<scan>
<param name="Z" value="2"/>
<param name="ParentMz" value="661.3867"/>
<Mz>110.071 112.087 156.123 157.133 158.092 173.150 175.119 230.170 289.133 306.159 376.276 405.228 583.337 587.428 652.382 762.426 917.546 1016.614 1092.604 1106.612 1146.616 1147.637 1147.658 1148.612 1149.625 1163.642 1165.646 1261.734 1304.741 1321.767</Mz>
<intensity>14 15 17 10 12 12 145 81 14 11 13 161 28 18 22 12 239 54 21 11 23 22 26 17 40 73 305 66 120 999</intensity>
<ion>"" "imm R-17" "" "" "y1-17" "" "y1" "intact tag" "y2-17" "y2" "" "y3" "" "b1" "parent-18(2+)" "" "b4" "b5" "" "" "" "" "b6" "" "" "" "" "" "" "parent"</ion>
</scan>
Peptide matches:
* [+229.1629]-K[+229.1629]QSDVMR: 95%
Molecular formula: C50[13C]8H102N14[15N]2O16S; Monoisotopic mass: 1320.7590 Da; Mass error: -0.1 ppm; Bonds covered: 4 of 6; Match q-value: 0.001; Measured neutral mass: 1320.759 Da; Residues whose order the peaks leave open: Q2-D4

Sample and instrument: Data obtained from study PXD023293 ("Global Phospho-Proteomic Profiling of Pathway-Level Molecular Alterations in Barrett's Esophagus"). Sample from Homo sapiens. Conditions of this sample: material: esophageal biopsy; multiplexed: Barrett's esophagus, paired adjacent normal and non-Barrett's control biopsies. Enzyme: trypsin. The experiment used Q Exactive HF-X as its mass spectrometer. Fragments with a clear isotope pattern were recalculated as singly charged ions.